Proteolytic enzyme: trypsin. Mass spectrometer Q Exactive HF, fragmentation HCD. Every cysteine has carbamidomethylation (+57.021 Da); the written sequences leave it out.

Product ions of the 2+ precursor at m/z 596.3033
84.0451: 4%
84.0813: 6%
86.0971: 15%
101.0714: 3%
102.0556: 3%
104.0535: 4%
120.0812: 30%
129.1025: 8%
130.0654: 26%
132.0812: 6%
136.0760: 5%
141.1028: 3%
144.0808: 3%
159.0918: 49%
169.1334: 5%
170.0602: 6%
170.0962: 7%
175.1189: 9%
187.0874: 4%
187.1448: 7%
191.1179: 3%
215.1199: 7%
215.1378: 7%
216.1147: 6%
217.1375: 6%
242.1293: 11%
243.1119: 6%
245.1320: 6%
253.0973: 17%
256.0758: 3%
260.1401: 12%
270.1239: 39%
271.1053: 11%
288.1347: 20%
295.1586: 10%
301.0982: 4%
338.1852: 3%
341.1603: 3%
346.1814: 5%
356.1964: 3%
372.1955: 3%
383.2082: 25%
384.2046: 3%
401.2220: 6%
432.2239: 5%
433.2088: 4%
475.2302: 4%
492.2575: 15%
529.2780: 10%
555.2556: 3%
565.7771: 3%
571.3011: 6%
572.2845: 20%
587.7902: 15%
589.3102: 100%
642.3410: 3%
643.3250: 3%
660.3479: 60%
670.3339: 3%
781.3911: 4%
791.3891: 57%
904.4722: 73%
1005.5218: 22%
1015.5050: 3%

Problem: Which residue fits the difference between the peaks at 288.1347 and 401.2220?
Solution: With a residue mass of 113.0841, leucine or isoleucine (L/I) matches the gap of 113.0873.

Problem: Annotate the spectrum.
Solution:
175.1189 → y1 +R
338.1852 → y2 +Y
492.2575 → y4 +PG
589.3102 → y5 +P
295.1586 → y5^2+
660.3479 → y6 +A
791.3891 → y7 +M
904.4722 → y8 +L
1005.5218 → y9 +T
288.1347 → b2 +WT
401.2220 → b3 +L
475.2302 → y4-NH3
572.2845 → y5-NH3
643.3250 → y6-NH3
270.1239 → b2-H2O
383.2082 → b3-H2O
260.1401 → a2
587.7902 → prec-NH3^2+
187.1448 → internal TL-CO
215.1378 → internal TL
217.1375 → internal LM-CO
245.1320 → internal LM
346.1814 → internal TLM
86.0971 → immonium L/I
104.0535 → immonium M
136.0760 → immonium Y
159.0918 → immonium W

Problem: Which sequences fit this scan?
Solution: WTLMAPPGYR
Match probability: 99%
Close rivals: none in contention